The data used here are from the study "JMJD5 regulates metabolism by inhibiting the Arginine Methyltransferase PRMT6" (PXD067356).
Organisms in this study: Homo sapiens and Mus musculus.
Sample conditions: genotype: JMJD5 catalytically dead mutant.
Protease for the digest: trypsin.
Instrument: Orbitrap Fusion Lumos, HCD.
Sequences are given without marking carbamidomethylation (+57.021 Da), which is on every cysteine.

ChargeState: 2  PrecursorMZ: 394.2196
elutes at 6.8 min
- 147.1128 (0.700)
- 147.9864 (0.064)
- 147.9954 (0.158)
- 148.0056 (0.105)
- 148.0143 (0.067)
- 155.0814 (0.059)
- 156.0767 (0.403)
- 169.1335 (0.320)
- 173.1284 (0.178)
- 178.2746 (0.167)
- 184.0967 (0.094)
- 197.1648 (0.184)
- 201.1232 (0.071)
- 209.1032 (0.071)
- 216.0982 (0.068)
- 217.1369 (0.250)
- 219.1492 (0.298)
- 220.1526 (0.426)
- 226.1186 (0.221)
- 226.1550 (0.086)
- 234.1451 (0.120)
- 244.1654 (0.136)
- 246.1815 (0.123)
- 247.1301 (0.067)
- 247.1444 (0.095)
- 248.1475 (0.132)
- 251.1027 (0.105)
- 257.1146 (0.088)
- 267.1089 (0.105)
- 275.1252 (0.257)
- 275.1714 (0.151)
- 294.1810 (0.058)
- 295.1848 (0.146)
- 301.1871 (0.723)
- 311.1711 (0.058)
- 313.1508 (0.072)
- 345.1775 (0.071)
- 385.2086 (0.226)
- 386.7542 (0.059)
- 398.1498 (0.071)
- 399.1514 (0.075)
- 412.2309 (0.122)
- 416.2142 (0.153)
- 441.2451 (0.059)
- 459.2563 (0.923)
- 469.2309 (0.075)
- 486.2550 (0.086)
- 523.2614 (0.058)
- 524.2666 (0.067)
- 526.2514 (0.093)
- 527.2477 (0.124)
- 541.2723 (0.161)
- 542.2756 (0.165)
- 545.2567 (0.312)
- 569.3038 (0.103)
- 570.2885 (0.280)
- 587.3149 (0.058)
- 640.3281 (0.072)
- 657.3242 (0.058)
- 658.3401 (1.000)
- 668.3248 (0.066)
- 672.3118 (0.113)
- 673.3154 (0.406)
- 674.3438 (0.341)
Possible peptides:
1. LSQPQSK [95%]
PTMs: none
Calculated monoisotopic mass: 786.4236 Da
Cleavages seen: 5 of 6
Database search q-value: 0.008
Precursor neutral mass: 786.425 Da
Fragment matches: y1 147.11, a2 173.13, b2 201.12, y2 234.15, a3 301.19, b3-H2O 311.17, internal SQP 313.15, y3-NH3 345.18, y4-H2O 441.25, y4 459.26, y5-H2O 569.30, y5-NH3 570.29, y5 587.31, y6-NH3 657.32, y6 674.34
Probable co-eluting peptide: KLEDGPK (2+), giving y2 244.17, y4 416.21, b4 486.26, y5 545.26, b6 640.33, y6 658.34